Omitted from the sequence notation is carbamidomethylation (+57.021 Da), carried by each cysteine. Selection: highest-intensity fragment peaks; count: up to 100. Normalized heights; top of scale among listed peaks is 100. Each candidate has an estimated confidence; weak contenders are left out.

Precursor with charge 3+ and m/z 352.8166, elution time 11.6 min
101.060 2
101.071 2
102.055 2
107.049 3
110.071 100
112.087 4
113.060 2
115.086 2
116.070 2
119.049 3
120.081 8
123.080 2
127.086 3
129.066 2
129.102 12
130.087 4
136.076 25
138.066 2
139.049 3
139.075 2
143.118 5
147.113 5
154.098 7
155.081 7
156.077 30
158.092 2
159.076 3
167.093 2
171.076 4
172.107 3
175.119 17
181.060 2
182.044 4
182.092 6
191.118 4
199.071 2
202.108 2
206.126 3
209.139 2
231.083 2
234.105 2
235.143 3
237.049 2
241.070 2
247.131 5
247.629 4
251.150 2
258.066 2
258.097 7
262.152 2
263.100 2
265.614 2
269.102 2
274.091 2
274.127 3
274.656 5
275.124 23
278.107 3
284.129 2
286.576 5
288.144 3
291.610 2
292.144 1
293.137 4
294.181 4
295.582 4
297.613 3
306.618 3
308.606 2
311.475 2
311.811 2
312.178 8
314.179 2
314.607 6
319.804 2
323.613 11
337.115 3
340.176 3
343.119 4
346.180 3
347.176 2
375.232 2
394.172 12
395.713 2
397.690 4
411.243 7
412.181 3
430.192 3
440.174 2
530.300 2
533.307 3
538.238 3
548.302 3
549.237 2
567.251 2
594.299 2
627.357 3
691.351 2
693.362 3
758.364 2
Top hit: DM[+15.9949]DMHVHR
Reliability: 0.95
Mods: oxidation on M2
Molecular formula: C41H65N15O14S2
Matched intensity: 31%
Backbone bonds with an ion: 6 of 7
Measured neutral mass: 1055.428 Da
Peaks accounted for: 110.07 -> imm(H); 112.09 -> imm(R-NH3); 158.09 -> y1-NH3; 175.12 -> y1; 199.07 -> b2-CH4SO; 206.13 -> y3++; 274.66 -> y4++; 312.18 -> y2; 340.18 -> y5++; 397.69 -> y6++; 411.24 -> y3; 548.30 -> y4

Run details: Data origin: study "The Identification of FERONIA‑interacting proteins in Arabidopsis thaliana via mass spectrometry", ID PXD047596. The sample comes from Arabidopsis thaliana. The peptides result from digestion with trypsin. Instrument: Q Exactive HF-X, HCD.